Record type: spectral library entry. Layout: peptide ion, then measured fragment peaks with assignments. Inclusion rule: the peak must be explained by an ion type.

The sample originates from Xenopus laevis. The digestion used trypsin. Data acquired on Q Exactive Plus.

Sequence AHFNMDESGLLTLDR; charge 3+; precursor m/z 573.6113
120.0806 9 immonium F
175.1193 56 y1
209.1028 35 b2
290.1444 10 y2
356.1728 11 b3
403.2299 16 y3
470.2139 14 b4
504.2769 100 y4
617.3613 78 y5
716.2735 10 b6
787.4689 13 y7
845.3289 10 b7
989.3845 25 b9
1102.4543 10 b10
Estimated probability: 99%

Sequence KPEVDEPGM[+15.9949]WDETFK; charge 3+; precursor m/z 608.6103
129.1016 34 y1-H2O
130.0855 8 y1-NH3
147.1121 13 y1
159.0908 44 immonium W
226.1539 10 b2
227.1018 18 int PE
294.1779 25 y2
302.1146 15 int WD
337.1880 9 b3-H2O
395.2289 11 y3
506.2603 9 y4-H2O
524.2684 35 y4
531.7488 11 y9-CH4SO^2+
563.7473 11 y9^2+
569.2922 39 b5
639.2952 49 y5
698.3318 100 b6
825.3743 76 y6
834.3995 13 b8-H2O
852.4043 52 b8
1029.4265 11 y8
Estimated probability: 99%

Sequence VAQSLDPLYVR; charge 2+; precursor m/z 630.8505
101.0713 35 immonium Q
136.0757 6 immonium Y
143.1176 5 a2
171.1121 10 b2
175.1189 18 y1
274.1880 5 y2
299.1695 7 b3
324.1987 8 y5^2+
536.7914 9 y9-H2O^2+
647.3856 100 y5
762.4080 21 y6
962.5275 32 y8
Estimated probability: 99%